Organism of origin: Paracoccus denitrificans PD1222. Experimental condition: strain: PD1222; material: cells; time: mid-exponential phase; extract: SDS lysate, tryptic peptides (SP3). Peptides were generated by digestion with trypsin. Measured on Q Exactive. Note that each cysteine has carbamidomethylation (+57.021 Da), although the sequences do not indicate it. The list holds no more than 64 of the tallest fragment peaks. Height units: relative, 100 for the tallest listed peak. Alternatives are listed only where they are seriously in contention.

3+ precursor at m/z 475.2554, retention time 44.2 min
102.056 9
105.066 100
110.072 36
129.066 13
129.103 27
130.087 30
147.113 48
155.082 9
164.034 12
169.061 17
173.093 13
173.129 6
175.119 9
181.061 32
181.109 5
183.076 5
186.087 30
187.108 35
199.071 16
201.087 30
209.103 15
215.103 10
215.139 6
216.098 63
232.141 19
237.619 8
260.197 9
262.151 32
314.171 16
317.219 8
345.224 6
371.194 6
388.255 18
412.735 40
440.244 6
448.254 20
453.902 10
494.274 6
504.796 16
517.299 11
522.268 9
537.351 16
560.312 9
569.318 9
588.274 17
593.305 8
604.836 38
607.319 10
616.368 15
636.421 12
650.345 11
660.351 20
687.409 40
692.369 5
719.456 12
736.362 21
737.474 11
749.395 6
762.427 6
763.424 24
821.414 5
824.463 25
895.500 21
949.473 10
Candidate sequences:
  SQAEIAHAVEAGIK 99%
Formula: C61H102N18O21
Calculated monoisotopic mass: 1422.7467 Da
Explained intensity: 54%
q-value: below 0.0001
From protein: ornithine decarboxylase (Pden_2321, A1B4G8)
Taxon: Paracoccus denitrificans
Order not shown by the fragments: S1-Q2
Fragment assignments:
m/z 147.113: y1
m/z 260.197: y2
m/z 317.219: y3
m/z 388.255: y4
m/z 517.299: y5
m/z 616.368: y6
m/z 687.409: y7
m/z 824.463: y8
m/z 412.735: y8(2+)
m/z 895.500: y9
m/z 448.254: y9(2+)
m/z 504.796: y10(2+)
m/z 569.318: y11(2+)
m/z 604.836: y12(2+)
m/z 216.098: b2
m/z 129.103: y1-18
m/z 130.087: y1-17
m/z 560.312: y11-18(2+)
m/z 660.351: y13-17(2+)
m/z 199.071: b2-17
m/z 129.066: internal AG
m/z 173.093: internal AE-28
m/z 181.109: internal AH-28
m/z 183.076: internal AE-18
m/z 201.087: internal AE
m/z 209.103: internal AH
m/z 314.171: internal AEI
m/z 371.194: internal AVEA
m/z 102.056: immonium E
m/z 110.072: immonium H